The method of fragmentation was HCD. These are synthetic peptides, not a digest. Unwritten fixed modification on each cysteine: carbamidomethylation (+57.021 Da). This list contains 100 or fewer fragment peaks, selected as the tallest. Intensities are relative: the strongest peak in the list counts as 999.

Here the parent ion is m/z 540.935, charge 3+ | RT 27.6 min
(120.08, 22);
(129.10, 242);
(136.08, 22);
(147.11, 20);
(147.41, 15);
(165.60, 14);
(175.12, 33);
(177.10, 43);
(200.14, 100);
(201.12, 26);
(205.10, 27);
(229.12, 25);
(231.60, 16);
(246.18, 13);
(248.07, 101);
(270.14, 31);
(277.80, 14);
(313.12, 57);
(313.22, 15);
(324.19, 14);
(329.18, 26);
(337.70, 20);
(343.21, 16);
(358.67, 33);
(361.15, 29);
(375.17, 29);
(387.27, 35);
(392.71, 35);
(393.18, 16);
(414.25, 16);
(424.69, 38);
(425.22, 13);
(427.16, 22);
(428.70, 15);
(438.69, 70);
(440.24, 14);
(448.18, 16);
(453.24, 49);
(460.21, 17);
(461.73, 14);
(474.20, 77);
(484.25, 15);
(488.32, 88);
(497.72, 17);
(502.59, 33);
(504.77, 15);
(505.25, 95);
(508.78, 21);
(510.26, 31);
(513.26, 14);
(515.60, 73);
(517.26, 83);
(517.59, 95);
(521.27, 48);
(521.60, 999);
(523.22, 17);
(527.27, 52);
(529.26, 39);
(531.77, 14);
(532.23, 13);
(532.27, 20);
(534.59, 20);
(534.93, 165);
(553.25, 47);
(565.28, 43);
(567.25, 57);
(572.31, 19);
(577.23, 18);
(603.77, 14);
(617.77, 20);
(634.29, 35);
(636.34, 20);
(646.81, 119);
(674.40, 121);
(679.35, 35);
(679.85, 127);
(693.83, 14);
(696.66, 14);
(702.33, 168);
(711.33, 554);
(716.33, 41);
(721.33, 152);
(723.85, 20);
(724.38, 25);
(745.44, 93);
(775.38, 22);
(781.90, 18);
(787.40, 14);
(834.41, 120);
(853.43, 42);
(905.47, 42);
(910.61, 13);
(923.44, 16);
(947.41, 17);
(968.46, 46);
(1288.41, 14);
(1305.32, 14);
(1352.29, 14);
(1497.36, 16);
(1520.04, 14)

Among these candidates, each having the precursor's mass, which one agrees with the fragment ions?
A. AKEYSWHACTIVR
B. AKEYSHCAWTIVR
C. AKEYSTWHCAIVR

B. b and y ions matched in the spectrum: 12 for A, 22 for B and 10 for C.

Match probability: 0.99
Peak identities:
711.33 → y11++
702.33 → y11-H2O++
534.93 → precursor-H2O+++
674.40 → y5+
646.81 → y10++
200.14 → b2+
517.59 → y12+++ isotope
745.44 → y6+
488.32 → y4+
517.26 → y12+++
474.20 → b8++
438.69 → b7++
567.25 → b9++
453.24 → y7++
565.28 → y9++
905.47 → y7+
716.33 → b6+
387.27 → y3+
358.67 → b6++
175.12 → y1+
329.18 → b3+
775.38 → y12++
136.08 → immonium Y
723.85 → b12++
617.77 → b10++
337.70 → y5++
947.41 → b8+
513.26 → y8-NH3++